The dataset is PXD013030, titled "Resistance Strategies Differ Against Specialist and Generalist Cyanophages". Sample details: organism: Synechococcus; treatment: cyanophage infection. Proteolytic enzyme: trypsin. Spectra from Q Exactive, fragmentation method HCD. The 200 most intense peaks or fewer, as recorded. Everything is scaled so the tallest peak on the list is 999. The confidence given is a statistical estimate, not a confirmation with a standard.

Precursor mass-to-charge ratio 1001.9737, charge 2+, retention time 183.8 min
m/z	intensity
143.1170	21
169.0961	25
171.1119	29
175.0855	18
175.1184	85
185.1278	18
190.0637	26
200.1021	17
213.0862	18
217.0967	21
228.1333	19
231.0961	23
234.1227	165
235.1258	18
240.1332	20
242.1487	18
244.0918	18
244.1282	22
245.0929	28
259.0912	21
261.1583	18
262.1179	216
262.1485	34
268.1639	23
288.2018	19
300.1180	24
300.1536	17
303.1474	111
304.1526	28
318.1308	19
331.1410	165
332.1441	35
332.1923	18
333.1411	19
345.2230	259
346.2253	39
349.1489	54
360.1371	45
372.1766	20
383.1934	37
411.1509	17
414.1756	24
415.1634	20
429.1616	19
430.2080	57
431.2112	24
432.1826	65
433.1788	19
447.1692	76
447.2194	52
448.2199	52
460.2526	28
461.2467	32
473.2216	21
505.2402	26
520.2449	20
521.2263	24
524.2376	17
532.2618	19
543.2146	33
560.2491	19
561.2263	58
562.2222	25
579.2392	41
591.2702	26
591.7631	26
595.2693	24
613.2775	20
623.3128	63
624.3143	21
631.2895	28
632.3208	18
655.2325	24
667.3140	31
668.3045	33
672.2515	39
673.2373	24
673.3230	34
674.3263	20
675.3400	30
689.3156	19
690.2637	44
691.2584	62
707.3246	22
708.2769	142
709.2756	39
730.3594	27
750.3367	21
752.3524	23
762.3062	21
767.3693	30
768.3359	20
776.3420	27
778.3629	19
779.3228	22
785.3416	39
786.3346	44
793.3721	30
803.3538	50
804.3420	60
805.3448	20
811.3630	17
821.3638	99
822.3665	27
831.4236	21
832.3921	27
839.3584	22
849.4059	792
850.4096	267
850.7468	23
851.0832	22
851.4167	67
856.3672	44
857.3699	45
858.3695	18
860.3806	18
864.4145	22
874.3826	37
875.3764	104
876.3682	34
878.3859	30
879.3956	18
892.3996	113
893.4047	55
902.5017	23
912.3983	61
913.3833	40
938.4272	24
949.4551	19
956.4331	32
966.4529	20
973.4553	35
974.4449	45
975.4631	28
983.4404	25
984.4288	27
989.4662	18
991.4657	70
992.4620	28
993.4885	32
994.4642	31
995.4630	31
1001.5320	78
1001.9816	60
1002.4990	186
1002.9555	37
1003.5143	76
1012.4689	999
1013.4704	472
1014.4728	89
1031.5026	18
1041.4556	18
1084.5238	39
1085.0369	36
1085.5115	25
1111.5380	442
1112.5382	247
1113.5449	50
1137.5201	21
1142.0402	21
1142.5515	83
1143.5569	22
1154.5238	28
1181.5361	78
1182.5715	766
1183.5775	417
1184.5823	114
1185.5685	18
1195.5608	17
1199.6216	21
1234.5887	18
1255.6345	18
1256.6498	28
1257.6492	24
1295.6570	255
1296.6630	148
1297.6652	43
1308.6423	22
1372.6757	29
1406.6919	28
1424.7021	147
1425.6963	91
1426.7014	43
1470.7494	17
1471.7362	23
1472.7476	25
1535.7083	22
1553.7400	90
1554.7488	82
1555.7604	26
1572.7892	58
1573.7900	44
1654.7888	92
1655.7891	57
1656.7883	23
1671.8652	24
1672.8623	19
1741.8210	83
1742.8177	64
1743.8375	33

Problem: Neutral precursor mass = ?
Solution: 2001.933 Da, found by subtracting 1.00728 from the m/z and multiplying the difference by 2.

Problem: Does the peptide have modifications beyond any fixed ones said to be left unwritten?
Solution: No, nothing to report.

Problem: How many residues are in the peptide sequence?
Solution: Its length is 17 residues.

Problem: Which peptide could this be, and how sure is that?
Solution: NFSTEEIAVYPEYDGLR, probability 99%

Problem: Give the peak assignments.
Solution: 175.1184 -> y1, 288.2018 -> y2, 345.2230 -> y3, 460.2526 -> y4, 623.3128 -> y5, 752.3524 -> y6, 849.4059 -> y7, 1012.4689 -> y8, 1111.5380 -> y9, 1182.5715 -> y10, 1295.6570 -> y11, 1424.7021 -> y12, 1553.7400 -> y13, 1654.7888 -> y14, 1741.8210 -> y15, 262.1179 -> b2, 349.1489 -> b3, 579.2392 -> b5, 708.2769 -> b6, 821.3638 -> b7, 892.3996 -> b8, 991.4657 -> b9, 1154.5238 -> b10, 994.4642 -> y8-H2O, 1406.6919 -> y12-H2O, 245.0929 -> b2-NH3, 331.1410 -> b3-H2O, 432.1826 -> b4-H2O, 561.2263 -> b5-H2O, 690.2637 -> b6-H2O, 691.2584 -> b6-NH3, 803.3538 -> b7-H2O, 804.3420 -> b7-NH3, 874.3826 -> b8-H2O, 875.3764 -> b8-NH3, 973.4553 -> b9-H2O, 974.4449 -> b9-NH3, 234.1227 -> a2, 793.3721 -> a7, 143.1170 -> int(AV-CO), 171.1119 -> int(AV), 185.1278 -> int(IA), 213.0862 -> int(TE-H2O), 231.0961 -> int(TE), 259.0912 -> int(EE), 300.1180 -> int(STE-H2O), 318.1308 -> int(STE), 360.1371 -> int(TEE), 372.1766 -> int(EEI), 447.1692 -> int(STEE), 473.2216 -> int(TEEI), 235.1258 -> a2+i, 332.1441 -> b3-H2O+i, 346.2253 -> y3+i, 624.3143 -> y5+i, 709.2756 -> b6+i, 805.3448 -> b7-NH3+i, 822.3665 -> b7+i, 850.4096 -> y7+i, 851.4167 -> y7+2i, 893.4047 -> b8+i, 992.4620 -> b9+i, 995.4630 -> y8-H2O+i, 1013.4704 -> y8+i, 1014.4728 -> y8+2i, 1112.5382 -> y9+i, 1113.5449 -> y9+2i, 1183.5775 -> y10+i, 1184.5823 -> y10+2i, 1296.6630 -> y11+i, 1297.6652 -> y11+2i, 1425.6963 -> y12+i, 1426.7014 -> y12+2i, 1554.7488 -> y13+i, 1555.7604 -> y13+2i, 1655.7891 -> y14+i, 1656.7883 -> y14+2i, 1742.8177 -> y15+i

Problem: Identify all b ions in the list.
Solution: b2, b3, b5, b6, b7, b8, b9 and b10.

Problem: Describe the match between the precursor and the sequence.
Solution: theoretical_mz=1001.9733; error=+0.4 ppm.

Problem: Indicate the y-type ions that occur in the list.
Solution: y1, y2, y3, y4, y5, y6, y7, y8, y9, y10, y11, y12, y13, y14 and y15.

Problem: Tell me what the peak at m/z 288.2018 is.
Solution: mz=288.2018; ion=y2; description=the last 2 residues (LR), charge 1+